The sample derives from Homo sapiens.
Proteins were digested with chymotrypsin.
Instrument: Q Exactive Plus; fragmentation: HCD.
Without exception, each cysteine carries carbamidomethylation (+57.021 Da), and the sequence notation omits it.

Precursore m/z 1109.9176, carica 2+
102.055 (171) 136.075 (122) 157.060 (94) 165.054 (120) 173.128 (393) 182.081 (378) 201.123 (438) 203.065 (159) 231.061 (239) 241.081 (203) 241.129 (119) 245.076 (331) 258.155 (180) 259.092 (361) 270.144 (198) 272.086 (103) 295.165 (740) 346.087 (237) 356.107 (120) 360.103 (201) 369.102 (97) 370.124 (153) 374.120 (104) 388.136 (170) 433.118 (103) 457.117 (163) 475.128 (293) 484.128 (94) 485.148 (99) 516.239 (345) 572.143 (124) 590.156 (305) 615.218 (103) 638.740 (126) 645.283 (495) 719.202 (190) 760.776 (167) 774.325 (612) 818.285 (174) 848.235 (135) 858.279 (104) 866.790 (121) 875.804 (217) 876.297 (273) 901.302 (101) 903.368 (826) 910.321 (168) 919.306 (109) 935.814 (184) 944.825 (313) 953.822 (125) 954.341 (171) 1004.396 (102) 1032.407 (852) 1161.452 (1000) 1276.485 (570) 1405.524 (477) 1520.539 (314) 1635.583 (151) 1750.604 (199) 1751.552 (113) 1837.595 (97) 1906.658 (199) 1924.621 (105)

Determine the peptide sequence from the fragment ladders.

The precursor is at m/z 1109.9176, its charge is 2+, and its neutral mass is 2217.821 Da.

Stepping through the b ions from the N-terminus, beginning from a proton (1.007):
b2 258.155: +257.148 = tentatively E + K, or R + T, order unknown
b4 516.239: +258.084 = perhaps E + E
b5 645.283: +129.044 = E
b6 774.325: +129.042 = E
b7 903.368: +129.043 = E
b8 1032.407: +129.039 = E
b9 1161.452: +129.045 = E
b10 1276.485: +115.033 = D
b11 1405.524: +129.039 = E
b12 1520.539: +115.015 = D
b13 1635.583: +115.044 = D
b14 1750.604: +115.021 = D
Last b -> MH+ - H2O (whole peptide): 450.21 = residues left unassigned

Reading, N- to C-terminus: [gap 257.148][gap 258.084]EEEEEDEDDD[gap 450.21] (unresolved stretches are given as masses).

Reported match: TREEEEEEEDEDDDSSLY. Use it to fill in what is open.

Gap 257.148 -> TR (257.149)
Gap 258.084 -> EE (258.085)
Gap 450.21 -> SSLY (450.211)
Total: 2217.819 Da calculated, 2217.821 Da from the precursor.

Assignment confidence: very strong
Ions assigned:
182.081 → y1
295.165 → y2
258.155 → b2
516.239 → b4
645.283 → b5
774.325 → b6
903.368 → b7
1032.407 → b8
1161.452 → b9
1276.485 → b10
638.740 → b10²⁺
1405.524 → b11
1520.539 → b12
760.776 → b12²⁺
1635.583 → b13
818.285 → b13²⁺
1750.604 → b14
875.804 → b14²⁺
241.129 → b2-NH3
866.790 → b14-H2O²⁺
910.321 → b15-H2O²⁺
1906.658 → b16-H2O
953.822 → b16-H2O²⁺
173.128 → internal-SL-CO
201.123 → internal-SL
203.065 → internal-DS
231.061 → internal-DD
241.081 → internal-EE-H2O
245.076 → internal-ED
259.092 → internal-EE
346.087 → internal-DDD
356.107 → internal-EED-H2O
360.103 → internal-DED
370.124 → internal-EEE-H2O
374.120 → internal-EED
388.136 → internal-EEE
433.118 → internal-DDDS
475.128 → internal-DEDD
102.055 → immonium E
136.075 → immonium Y